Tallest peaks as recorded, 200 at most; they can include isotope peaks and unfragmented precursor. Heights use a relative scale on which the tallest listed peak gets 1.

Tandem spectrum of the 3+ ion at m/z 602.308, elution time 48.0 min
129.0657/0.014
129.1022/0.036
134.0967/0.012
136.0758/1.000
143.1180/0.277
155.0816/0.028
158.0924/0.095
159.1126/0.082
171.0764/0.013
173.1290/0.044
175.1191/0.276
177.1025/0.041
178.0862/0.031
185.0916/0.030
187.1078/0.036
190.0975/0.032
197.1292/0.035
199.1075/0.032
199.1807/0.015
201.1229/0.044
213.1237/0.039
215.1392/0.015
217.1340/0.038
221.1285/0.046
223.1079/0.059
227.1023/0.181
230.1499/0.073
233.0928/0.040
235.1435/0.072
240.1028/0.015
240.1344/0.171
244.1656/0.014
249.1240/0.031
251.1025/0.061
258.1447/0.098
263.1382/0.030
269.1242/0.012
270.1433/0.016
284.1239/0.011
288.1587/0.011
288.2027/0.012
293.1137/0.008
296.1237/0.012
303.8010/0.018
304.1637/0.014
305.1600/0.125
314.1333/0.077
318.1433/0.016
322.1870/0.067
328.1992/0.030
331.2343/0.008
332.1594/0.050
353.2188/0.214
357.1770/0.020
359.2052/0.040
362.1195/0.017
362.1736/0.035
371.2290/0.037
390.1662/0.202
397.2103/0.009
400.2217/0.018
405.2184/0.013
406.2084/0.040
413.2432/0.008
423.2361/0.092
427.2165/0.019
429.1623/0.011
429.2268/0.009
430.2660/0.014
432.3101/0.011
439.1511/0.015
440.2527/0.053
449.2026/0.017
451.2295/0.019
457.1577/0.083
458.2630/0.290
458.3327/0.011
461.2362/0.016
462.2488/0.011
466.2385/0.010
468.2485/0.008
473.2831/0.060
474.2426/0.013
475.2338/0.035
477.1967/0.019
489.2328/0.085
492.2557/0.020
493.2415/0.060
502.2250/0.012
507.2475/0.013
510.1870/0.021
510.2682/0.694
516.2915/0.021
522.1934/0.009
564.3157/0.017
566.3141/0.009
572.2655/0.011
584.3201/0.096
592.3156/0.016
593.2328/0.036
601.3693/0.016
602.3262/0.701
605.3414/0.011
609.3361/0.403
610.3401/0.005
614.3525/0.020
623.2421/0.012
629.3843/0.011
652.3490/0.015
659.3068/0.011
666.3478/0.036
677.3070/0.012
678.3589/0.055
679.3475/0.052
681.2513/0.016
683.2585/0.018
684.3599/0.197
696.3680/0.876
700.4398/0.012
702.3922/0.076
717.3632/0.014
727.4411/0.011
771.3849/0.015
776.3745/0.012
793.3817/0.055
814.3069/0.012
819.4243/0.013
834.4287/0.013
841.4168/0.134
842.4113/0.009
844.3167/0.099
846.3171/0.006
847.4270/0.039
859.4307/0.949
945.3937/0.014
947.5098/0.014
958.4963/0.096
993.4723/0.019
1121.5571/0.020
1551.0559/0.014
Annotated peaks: 136.0758 (imm. Y) | 143.1180 (a1) | 158.0924 (y1-17) | 159.1126 (int SV-28) | 173.1290 (int SL-28) | 175.1191 (y1) | 185.0916 (int SP) | 187.1078 (int SV) | 199.1075 (int PE-28) | 201.1229 (int SL) | 221.1285 (int TF-28) | 223.1079 (int YS-28) | 227.1023 (int PE) | 230.1499 (a2) | 233.0928 (int YS-18) | 235.1435 (int YV-28) | 240.1344 (b2-18) | 249.1240 (int TF) | 251.1025 (int YS) | 258.1447 (b2) | 263.1382 (int YV) | 293.1137 (int EY) | 296.1237 (int SPE-18) | 305.1600 (y2-17) | 314.1333 (int SPE) | 322.1870 (y2) | 353.2188 (b3-18) | 371.2290 (b3) | 390.1662 (int PEY) | 406.2084 (y3-17) | 423.2361 (y3) | 427.2165 (int LSPE) | 430.2660 (a4) | 440.2527 (b4-18) | 458.2630 (b4) | 477.1967 (int SPEY) | 489.2328 (int PEYV) | 492.2557 (y4-18) | 493.2415 (y4-17) | 510.2682 (y4) | 592.3156 (y5-17) | 609.3361 (y5) | 610.3401 (y5+i) | 666.3478 (b6-18) | 678.3589 (y6-18) | 679.3475 (y6-17) | 684.3599 (b6) | 696.3680 (y6) | 819.4243 (a7) | 841.4168 (y7-18) | 847.4270 (b7) | 859.4307 (y7) | 958.4963 (y8) | 1121.5571 (y9)
First choice: (cam)-ISLSPEYVYSVSTFR - 0.75 / something else - 0.25
Measured neutral mass: 1803.902 Da

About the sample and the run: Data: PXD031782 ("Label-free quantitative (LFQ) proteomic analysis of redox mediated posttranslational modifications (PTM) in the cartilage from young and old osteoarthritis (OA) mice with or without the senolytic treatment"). The sample was obtained from Mus musculus. Proteolysis was carried out with trypsin. Acquisition was done on Q Exactive HF.